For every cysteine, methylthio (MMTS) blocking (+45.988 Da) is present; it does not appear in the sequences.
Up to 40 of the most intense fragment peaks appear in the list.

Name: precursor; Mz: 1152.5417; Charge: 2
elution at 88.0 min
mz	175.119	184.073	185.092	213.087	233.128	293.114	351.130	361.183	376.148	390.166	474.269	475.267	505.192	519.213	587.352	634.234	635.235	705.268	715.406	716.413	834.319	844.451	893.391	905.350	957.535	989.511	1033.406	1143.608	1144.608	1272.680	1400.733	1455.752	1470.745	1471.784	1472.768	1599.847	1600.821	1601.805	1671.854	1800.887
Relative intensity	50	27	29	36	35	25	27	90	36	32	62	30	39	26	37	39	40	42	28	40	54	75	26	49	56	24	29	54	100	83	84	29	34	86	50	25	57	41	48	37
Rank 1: DPYEEAEAQQWIEQIIGER, probability 0.99
Mods: none | Elemental formula: C101H150N26O36 | Calculated mass: 2303.0706 Da | Mass error: -0.8 ppm | Matched intensity: 49%
Assignments: y1 = 175.119, a2 = 185.092, b2 = 213.087, YE internal = 293.114, y3 = 361.183, b3 = 376.148, PYE internal = 390.166, y4 = 474.269, b4 = 505.192, y5 = 587.352, b5 = 634.234, b6 = 705.268, y6 = 715.406, b7 = 834.319, y7 = 844.451, b8 = 905.350, y8 = 957.535, b9 = 1033.406, y9 = 1143.608, y12 = 1470.745

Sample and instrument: The material is from Diaphorina citri. The digestion used trypsin. Instrument: Q Exactive.